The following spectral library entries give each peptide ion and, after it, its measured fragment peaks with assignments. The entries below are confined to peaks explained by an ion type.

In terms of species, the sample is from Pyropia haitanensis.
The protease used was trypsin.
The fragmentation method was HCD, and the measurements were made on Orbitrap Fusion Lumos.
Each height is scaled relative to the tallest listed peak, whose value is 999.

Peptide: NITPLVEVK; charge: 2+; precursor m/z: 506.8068
129.103=76 <y1-H2O>
147.113=74 <y1>
200.139=999 <a2>
211.146=76 <internal PL>
228.134=208 <b2>
246.183=97 <y2>
329.179=107 <b3>
342.721=113 <y6++>
357.210=87 <y3-H2O>
375.226=87 <y3>
439.257=205 <internal PLVE>
684.427=492 <y6>
785.479=571 <y7>
Reliability: firm

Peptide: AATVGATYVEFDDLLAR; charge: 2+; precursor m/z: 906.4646
173.092=56 <internal AT>
175.119=161 <y1>
212.103=40 <internal GAT-H2O>
226.119=457 <b3-H2O>
230.113=45 <internal GAT>
244.129=326 <b3>
246.156=62 <y2>
258.145=66 <internal TVG>
325.189=175 <b4-H2O>
329.182=76 <internal ATVG>
359.242=51 <y3>
382.212=154 <b5-H2O>
453.250=118 <b6-H2O>
472.327=314 <y4>
554.298=64 <b7-H2O>
587.354=306 <y5>
702.383=125 <y6>
717.358=51 <b8-H2O>
849.450=353 <y7>
960.470=61 <y8-H2O>
978.492=602 <y8>
1077.561=756 <y9>
1240.625=649 <y10>
1341.671=690 <y11>
1394.705=47 <y12-H2O>
1412.710=249 <y12>
1413.709=253 <y12 13C>
1451.737=134 <y13-H2O>
1452.720=132 <y13-NH3>
1469.733=999 <y13>
1568.792=97 <y14>
1569.806=117 <y14 13C>
Reliability: firm